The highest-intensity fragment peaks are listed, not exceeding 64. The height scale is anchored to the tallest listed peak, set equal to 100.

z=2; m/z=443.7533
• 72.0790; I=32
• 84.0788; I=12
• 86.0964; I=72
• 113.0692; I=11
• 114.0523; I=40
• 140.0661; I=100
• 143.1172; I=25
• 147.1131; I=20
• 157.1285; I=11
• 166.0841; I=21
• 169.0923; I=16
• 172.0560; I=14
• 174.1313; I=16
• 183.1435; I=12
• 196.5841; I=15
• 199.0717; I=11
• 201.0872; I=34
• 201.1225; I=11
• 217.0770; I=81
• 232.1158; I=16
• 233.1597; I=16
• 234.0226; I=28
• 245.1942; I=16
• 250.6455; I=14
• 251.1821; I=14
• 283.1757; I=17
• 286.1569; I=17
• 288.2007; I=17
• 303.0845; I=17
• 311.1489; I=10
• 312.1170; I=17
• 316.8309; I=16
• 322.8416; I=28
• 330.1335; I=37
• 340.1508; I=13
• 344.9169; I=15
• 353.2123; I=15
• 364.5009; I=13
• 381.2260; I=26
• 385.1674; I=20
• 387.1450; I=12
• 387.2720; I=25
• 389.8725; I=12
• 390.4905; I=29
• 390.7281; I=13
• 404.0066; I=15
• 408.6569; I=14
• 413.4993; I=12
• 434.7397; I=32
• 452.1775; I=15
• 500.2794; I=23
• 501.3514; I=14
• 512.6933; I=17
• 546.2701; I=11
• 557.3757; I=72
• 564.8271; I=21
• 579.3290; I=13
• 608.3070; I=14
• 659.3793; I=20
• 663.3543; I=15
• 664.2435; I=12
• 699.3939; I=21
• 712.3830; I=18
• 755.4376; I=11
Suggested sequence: [Acetyl]-ASEGLVLR
Confidence in the match: 99%
Other contenders: -
Modified residues: acetylation on the N-terminus
Calculated monoisotopic mass: 885.4920 Da
Matched intensity: 27%
Neutral mass: 885.492 Da
Order not fixed by the main ion series: A1-S2
Peak assignments:
• 72.0790; I=32 [imm V]
• 84.0788; I=12 [unknown]
• 86.0964; I=72 [imm L/I]
• 113.0692; I=11 [unknown]
• 114.0523; I=40 [unknown]
• 140.0661; I=100 [unknown]
• 143.1172; I=25 [unknown]
• 147.1131; I=20 [unknown]
• 157.1285; I=11 [unknown]
• 166.0841; I=21 [unknown]
• 169.0923; I=16 [unknown]
• 172.0560; I=14 [unknown]
• 174.1313; I=16 [unknown]
• 183.1435; I=12 [unknown]
• 196.5841; I=15 [unknown]
• 199.0717; I=11 [unknown]
• 201.0872; I=34 [b2+]
• 201.1225; I=11 [unknown]
• 217.0770; I=81 [unknown]
• 232.1158; I=16 [unknown]
• 233.1597; I=16 [unknown]
• 234.0226; I=28 [unknown]
• 245.1942; I=16 [unknown]
• 250.6455; I=14 [unknown]
• 251.1821; I=14 [unknown]
• 283.1757; I=17 [unknown]
• 286.1569; I=17 [unknown]
• 288.2007; I=17 [y2+]
• 303.0845; I=17 [unknown]
• 311.1489; I=10 [unknown]
• 312.1170; I=17 [b3-H2O+]
• 316.8309; I=16 [unknown]
• 322.8416; I=28 [unknown]
• 330.1335; I=37 [b3+]
• 340.1508; I=13 [unknown]
• 344.9169; I=15 [unknown]
• 353.2123; I=15 [unknown]
• 364.5009; I=13 [unknown]
• 381.2260; I=26 [unknown]
• 385.1674; I=20 [unknown]
• 387.1450; I=12 [b4+]
• 387.2720; I=25 [y3+]
• 389.8725; I=12 [unknown]
• 390.4905; I=29 [unknown]
• 390.7281; I=13 [unknown]
• 404.0066; I=15 [unknown]
• 408.6569; I=14 [unknown]
• 413.4993; I=12 [unknown]
• 434.7397; I=32 [prec-H2O++]
• 452.1775; I=15 [unknown]
• 500.2794; I=23 [unknown]
• 501.3514; I=14 [unknown]
• 512.6933; I=17 [unknown]
• 546.2701; I=11 [unknown]
• 557.3757; I=72 [y5+]
• 564.8271; I=21 [unknown]
• 579.3290; I=13 [unknown]
• 608.3070; I=14 [unknown]
• 659.3793; I=20 [unknown]
• 663.3543; I=15 [unknown]
• 664.2435; I=12 [unknown]
• 699.3939; I=21 [unknown]
• 712.3830; I=18 [b7+]
• 755.4376; I=11 [y7-H2O+]

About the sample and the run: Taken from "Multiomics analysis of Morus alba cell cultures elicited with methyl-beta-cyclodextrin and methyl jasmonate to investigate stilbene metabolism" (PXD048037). The sample was sourced from Morus alba. Sample details: material: suspension culture cells; extract: total protein, phenol extraction, tryptic digest. Cleaved with trypsin. Fragment spectra were generated by CID and measured on 6550 iFunnel Q-TOF LC/MS.